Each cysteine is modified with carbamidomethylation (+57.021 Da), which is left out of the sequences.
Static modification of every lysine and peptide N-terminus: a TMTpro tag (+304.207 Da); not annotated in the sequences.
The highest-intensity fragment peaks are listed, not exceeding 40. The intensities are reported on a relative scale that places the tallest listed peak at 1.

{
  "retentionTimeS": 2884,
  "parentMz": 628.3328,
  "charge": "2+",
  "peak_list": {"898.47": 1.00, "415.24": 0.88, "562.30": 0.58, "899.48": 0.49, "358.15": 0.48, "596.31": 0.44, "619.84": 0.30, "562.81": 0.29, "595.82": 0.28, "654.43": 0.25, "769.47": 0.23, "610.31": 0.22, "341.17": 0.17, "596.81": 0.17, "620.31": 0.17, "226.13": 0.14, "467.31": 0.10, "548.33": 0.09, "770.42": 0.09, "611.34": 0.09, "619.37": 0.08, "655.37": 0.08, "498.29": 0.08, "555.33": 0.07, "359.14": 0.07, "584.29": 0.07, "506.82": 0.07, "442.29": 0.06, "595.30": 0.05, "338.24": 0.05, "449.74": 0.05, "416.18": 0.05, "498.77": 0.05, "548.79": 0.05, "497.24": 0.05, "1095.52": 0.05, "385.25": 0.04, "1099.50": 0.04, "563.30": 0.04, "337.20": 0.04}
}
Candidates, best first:
- HLVDEPQN - 99%
Backbone bonds with an ion: 7 of 7
Species: Bos taurus
Stretches of unproven order: none
Ions assigned: {"341.17": "y3-NH3", "358.15": "y3", "359.14": "y3 iso1", "385.25": "b4++", "442.29": "b1", "449.74": "b5++", "498.29": "b6++", "555.33": "b2", "562.30": "b7++", "584.29": "y5-H2O", "619.37": "p-H2O++", "620.31": "p-NH3++", "654.43": "b3", "655.37": "b3 iso1", "769.47": "b4", "770.42": "b4 iso1", "898.47": "b5", "899.48": "b5 iso1", "1095.52": "a7"}

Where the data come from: Organism(s): Homo sapiens. Peptides were generated by digestion with trypsin. Fragmentation: CID. Low-resolution MS/MS; allow 0.5 m/z on fragment masses.